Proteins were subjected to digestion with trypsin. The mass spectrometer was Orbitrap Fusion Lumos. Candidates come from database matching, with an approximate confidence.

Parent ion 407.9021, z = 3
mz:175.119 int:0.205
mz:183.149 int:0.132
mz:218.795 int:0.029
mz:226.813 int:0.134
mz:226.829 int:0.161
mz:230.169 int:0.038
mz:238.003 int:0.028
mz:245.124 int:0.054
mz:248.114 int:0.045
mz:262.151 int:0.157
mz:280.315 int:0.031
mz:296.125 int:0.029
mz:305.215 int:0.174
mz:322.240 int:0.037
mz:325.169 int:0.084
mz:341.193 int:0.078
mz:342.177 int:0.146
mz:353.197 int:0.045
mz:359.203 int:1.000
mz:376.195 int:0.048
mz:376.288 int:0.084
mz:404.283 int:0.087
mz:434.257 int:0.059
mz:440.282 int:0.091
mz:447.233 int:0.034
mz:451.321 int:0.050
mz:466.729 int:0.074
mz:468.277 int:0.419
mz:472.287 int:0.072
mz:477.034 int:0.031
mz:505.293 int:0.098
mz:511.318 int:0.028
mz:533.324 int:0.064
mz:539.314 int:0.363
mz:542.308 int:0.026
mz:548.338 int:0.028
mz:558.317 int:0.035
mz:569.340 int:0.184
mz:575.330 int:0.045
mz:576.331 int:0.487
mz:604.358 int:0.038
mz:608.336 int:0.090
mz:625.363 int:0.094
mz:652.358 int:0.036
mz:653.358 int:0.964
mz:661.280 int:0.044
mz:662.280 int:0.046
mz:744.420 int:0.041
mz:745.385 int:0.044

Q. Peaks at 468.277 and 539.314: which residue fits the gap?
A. With a residue mass of 71.037, alanine (A) matches the gap of 71.037.

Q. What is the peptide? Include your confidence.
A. [TMTpro]-YANPIPSR
How sure: 0.99
Also possible: -

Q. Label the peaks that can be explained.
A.
* 175.119 = y1
* 262.151 = y2
* 359.203 = y3
* 472.287 = y4
* 569.340 = y5
* 468.277 = b1
* 539.314 = b2
* 653.358 = b3
* 245.124 = y2-NH3
* 341.193 = y3-H2O
* 342.177 = y3-NH3
* 440.282 = a1
* 511.318 = a2
* 625.363 = a3
* 305.215 = tag ion

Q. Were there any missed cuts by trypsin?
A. The peptide contains none.